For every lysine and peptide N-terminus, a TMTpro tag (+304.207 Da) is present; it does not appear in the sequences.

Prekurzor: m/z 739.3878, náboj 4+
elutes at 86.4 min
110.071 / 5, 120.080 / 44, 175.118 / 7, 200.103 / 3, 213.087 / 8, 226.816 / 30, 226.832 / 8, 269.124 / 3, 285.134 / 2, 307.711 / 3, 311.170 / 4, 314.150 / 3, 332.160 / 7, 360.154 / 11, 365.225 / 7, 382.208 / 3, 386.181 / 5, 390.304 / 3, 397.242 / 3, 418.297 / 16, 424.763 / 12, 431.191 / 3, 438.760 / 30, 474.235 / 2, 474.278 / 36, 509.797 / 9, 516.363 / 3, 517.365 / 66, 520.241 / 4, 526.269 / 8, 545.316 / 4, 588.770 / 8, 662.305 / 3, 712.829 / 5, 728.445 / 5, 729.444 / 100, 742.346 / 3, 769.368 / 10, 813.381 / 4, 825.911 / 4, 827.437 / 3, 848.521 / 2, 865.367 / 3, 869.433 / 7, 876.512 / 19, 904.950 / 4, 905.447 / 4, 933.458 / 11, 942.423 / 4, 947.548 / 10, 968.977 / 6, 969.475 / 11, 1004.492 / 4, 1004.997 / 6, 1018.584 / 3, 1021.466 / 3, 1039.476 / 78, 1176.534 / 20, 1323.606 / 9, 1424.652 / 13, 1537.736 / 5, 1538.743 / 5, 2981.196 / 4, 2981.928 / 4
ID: IVPDFAAAGASIITFHPEASEHVDR
Match probability: 99%
Precursor mass error: -1.3 ppm; Matched intensity: 75%; Neutral mass: 2953.522 Da
Fragment matches:
110.071 / 5 "imm. H", 120.080 / 44 "imm. F", 175.118 / 7 "y_1", 200.103 / 3 "int(AAG)", 213.087 / 8 "int(PD)", 226.816 / 30 "n/a", 226.832 / 8 "n/a", 269.124 / 3 "n/a", 285.134 / 2 "int(FH)", 307.711 / 3 "n/a", 311.170 / 4 "n/a", 314.150 / 3 "n/a", 332.160 / 7 "n/a", 360.154 / 11 "int(PDF)", 365.225 / 7 "n/a", 382.208 / 3 "n/a", 386.181 / 5 "int(TFH)", 390.304 / 3 "a_1", 397.242 / 3 "n/a", 418.297 / 16 "b_1", 424.763 / 12 "n/a", 431.191 / 3 "int(PDFA)", 438.760 / 30 "n/a", 474.235 / 2 "n/a", 474.278 / 36 "n/a", 509.797 / 9 "n/a", 516.363 / 3 "n/a", 517.365 / 66 "b_2", 520.241 / 4 "y_9^2", 526.269 / 8 "y_4", 545.316 / 4 "n/a", 588.770 / 8 "y_10^2", 662.305 / 3 "y_11^2", 712.829 / 5 "y_12^2", 728.445 / 5 "n/a", 729.444 / 100 "b_4", 742.346 / 3 "y_6", 769.368 / 10 "y_13^2", 813.381 / 4 "y_7", 825.911 / 4 "y_14^2", 827.437 / 3 "n/a", 848.521 / 2 "a_5", 865.367 / 3 "n/a", 869.433 / 7 "y_15^2", 876.512 / 19 "b_5", 904.950 / 4 "y_16^2", 905.447 / 4 "y_16^2 13C", 933.458 / 11 "y_17^2", 942.423 / 4 "y_8", 947.548 / 10 "b_6", 968.977 / 6 "y_18^2", 969.475 / 11 "y_18^2 13C", 1004.492 / 4 "y_19^2", 1004.997 / 6 "y_19^2 13C", 1018.584 / 3 "b_7", 1021.466 / 3 "y_9-H2O", 1039.476 / 78 "y_9", 1176.534 / 20 "y_10", 1323.606 / 9 "y_11", 1424.652 / 13 "y_12", 1537.736 / 5 "y_13", 1538.743 / 5 "y_13 13C", 2981.196 / 4 "n/a", 2981.928 / 4 "n/a"

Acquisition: Digestion protease: trypsin. Spectra from Orbitrap Fusion Lumos.